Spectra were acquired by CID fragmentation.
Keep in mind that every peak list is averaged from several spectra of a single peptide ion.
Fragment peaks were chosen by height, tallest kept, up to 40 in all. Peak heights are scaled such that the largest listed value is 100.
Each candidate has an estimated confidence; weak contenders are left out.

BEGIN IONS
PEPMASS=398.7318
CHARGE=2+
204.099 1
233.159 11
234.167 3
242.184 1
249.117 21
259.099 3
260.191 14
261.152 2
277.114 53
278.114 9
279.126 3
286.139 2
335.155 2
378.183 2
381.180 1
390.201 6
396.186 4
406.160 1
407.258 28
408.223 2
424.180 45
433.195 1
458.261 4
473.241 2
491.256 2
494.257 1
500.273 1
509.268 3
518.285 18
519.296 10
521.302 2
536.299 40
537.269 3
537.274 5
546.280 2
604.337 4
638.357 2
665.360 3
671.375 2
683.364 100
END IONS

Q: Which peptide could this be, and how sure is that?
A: LPLDPNK (confidence 85%)

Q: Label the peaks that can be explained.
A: y2 261.15, y4 473.24, b5-18 518.29, b5-18 13C 519.30, b5 536.30, internal PLDPN 537.27, y6-18 665.36, y6 683.36

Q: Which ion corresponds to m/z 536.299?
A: The peak at m/z 536.299 is assigned to b5, which represents the first 5 residues (LPLDP), charge 1+.

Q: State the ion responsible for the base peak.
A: The peak at m/z 683.364 is assigned to y6, which represents the last 6 residues (PLDPNK), charge 1+.